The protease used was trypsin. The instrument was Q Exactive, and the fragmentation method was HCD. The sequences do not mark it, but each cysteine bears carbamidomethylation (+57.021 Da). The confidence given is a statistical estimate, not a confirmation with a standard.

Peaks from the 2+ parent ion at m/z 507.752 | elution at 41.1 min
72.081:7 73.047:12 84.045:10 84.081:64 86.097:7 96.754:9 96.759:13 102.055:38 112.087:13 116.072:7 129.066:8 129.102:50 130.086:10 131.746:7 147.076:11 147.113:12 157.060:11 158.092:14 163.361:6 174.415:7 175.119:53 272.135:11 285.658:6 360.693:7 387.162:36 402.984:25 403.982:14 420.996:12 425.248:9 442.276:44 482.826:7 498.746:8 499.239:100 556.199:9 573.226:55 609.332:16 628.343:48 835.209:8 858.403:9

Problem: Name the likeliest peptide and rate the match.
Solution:
1. RDDGEPLGR - 99%

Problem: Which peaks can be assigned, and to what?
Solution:
- 175.119: y1 +R
- 442.276: y4 +PLG
- 628.343: y6 +GE
- 858.403: y8 +DD
- 272.135: b2 +RD
- 387.162: b3 +D
- 573.226: b5 +GE
- 158.092: y1-NH3
- 425.248: y4-NH3
- 556.199: b5-NH3
- 498.746: precursor-H2O 2+
- 499.239: precursor-NH3 2+
- 84.045: immonium E-H2O
- 86.097: immonium L/I
- 102.055: immonium E
- 112.087: immonium R-NH3